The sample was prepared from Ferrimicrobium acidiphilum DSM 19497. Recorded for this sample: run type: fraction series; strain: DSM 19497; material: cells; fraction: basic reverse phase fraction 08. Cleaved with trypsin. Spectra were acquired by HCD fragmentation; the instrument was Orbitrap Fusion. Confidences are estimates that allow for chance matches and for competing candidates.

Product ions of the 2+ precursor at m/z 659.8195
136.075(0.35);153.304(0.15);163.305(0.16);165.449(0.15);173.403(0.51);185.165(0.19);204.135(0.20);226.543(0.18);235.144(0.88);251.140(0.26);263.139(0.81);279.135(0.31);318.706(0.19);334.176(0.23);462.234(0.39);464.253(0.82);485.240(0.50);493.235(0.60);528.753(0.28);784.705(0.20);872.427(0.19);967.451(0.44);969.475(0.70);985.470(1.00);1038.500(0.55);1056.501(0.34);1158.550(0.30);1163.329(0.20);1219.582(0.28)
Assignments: y2+ +GK 204.14, y4+ +PY 464.25, y8+ 872.43, y9+ +P(ox) 985.47, y9++ 493.24, y10+ +A 1056.50, y10++ 528.75, y11+ +Y 1219.58, b2+ +VY 263.14, b3+ +A 334.18, y9-H2O+ 967.45, y10-H2O+ 1038.50, a2+ 235.14, imm Y 136.08
Possible sequences: {"VYAP(ox)GSTYPYGK": "high"}
Mods: oxidation on P4
Monoisotopic mass: 1317.6241 Da
Matched intensity: 61%
Backbone bonds with an ion: 6 of 11
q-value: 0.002
Protein's organism: Ferrimicrobium acidiphilum
Observed mass: 1317.624 Da
Order taken from the database: G5-Y8, P9-Y10, G11-K12